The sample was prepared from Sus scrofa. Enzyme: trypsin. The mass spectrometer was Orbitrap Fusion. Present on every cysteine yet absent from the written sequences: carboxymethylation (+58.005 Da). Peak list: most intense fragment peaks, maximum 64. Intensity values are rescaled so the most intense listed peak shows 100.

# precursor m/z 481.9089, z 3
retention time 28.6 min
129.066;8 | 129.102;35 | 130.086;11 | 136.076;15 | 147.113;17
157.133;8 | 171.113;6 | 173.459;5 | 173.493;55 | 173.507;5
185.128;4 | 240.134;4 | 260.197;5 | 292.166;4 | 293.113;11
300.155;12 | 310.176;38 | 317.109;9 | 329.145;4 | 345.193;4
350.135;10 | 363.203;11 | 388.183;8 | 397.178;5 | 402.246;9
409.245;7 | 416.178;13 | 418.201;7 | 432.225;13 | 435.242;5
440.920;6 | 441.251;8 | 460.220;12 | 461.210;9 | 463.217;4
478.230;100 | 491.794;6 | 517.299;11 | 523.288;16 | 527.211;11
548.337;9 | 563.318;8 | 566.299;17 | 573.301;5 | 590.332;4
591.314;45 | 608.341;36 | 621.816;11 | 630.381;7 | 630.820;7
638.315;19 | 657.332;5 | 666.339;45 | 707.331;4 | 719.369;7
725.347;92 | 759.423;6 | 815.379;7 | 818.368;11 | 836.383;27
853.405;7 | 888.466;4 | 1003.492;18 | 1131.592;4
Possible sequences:
1) KAYDLQSDNVYK | 99%
Formula: C64H98N16O22; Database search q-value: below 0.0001; Neutral mass: 1442.705 Da; Residues whose order the peaks leave open: K1-Y3
Annotation:
- y1-H2O, 129.102
- y1-NH3, 130.086
- imm Y, 136.076
- y1, 147.113
- y2-H2O, 292.166
- y2, 310.176
- internal SDN, 317.109
- internal DNV, 329.145
- b3-H2O, 345.193
- internal AYD, 350.135
- b3, 363.203
- y3, 409.245
- internal SDNV, 416.178
- y7-H2O^2, 418.201
- b4-H2O, 460.220
- internal AYDL, 463.217
- b4, 478.230
- y4, 523.288
- a5, 563.318
- b5-H2O, 573.301
- b5, 591.314
- y5, 638.315
- y6-H2O, 707.331
- b6, 719.369
- y6, 725.347
- y7-NH3, 836.383
- y7, 853.405
Probably co-isolated: IAEKDEEIEQLK, charge 3, m/z 482.26; its peaks: b2 185.128, y2 260.197, y4 517.299, y5 630.381, y6 759.423, b7 815.379, y7 888.466, y8 1003.492, y9 1131.592